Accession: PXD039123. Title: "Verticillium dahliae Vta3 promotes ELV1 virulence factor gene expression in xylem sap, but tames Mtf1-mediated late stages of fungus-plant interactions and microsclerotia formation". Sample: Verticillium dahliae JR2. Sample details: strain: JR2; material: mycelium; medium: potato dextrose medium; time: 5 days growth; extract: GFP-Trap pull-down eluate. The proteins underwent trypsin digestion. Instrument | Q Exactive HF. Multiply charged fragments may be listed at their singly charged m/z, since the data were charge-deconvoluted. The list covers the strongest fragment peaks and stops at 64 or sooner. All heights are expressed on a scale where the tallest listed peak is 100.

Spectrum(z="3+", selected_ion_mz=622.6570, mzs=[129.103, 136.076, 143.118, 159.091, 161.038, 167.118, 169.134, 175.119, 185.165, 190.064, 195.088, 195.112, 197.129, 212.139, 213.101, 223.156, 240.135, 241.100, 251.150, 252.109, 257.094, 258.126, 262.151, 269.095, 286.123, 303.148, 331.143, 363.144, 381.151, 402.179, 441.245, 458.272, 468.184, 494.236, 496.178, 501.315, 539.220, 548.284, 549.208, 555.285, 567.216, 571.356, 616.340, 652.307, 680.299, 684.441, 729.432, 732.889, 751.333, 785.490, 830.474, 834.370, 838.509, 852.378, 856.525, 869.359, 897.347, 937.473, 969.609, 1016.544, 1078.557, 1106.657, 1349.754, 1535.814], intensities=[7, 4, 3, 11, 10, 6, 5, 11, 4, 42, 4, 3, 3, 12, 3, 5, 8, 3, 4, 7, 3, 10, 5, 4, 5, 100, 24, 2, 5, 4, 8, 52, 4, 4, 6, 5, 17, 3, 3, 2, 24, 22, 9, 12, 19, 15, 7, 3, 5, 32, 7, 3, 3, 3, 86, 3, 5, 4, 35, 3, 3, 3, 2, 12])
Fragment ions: {"175.119": "y1 +R", "262.151": "y2 +S", "458.272": "y4 +PV", "571.356": "y5 +L", "684.441": "y6 +L", "785.490": "y7 +T", "856.525": "y8 +A", "969.609": "y9 +I", "1106.657": "y10 +H", "1349.754": "y13 +EGG", "732.889": "y14++ +D", "1535.814": "y15 +A", "331.143": "b2 +[+57.0215]-C[+57.0215]L", "402.179": "b3 +A", "897.347": "b8", "441.245": "y4-NH3", "838.509": "y8-H2O", "190.064": "a1", "303.148": "a2", "869.359": "a8", "169.134": "int(PV-CO)", "195.088": "int(GH)", "197.129": "int(PV)", "223.156": "int(HI-CO)", "251.150": "int(HI)", "252.109": "int(GGH)", "381.151": "int(EGGH)"}
Ranking: {"[+57.0215]-C[+57.0215]LADEGGHIATLLPVSR": "65%"}